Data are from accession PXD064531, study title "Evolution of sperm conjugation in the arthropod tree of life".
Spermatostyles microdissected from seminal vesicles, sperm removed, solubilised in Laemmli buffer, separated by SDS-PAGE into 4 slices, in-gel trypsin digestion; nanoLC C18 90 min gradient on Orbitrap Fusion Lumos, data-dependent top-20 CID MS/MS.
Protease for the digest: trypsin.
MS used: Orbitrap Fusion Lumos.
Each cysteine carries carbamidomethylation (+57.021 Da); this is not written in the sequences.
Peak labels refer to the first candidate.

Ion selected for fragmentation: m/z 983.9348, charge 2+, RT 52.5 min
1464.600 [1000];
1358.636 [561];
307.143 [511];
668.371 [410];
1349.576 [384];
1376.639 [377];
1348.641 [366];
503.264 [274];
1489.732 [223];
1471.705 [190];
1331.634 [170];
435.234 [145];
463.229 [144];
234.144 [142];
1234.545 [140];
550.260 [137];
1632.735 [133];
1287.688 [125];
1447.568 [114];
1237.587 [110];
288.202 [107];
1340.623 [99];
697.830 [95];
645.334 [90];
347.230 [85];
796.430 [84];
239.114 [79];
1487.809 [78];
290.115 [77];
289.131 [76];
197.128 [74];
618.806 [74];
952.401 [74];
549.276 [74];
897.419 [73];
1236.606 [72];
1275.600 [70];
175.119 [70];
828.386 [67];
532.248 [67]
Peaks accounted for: 1464.600 b12; 307.143 y2; 668.371 b6; 1349.576 b11; 503.264 y4; 1234.545 b10; 1447.568 b12-NH3; 796.430 b7; 290.115 y2-NH3; 289.131 y2-H2O; 197.128 internal VP
Sequences that fit:
* RVPTVDQCYDDDPVCK	highly likely, 90%
PTMs: only the fixed ones; Calculated monoisotopic mass: 1965.8561 Da; Error: -0.5 ppm; Share of listed intensity explained: 43%; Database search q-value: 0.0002; Residues the ladder does not order: R1-D6, C8-D10, P13-V14, C15-K16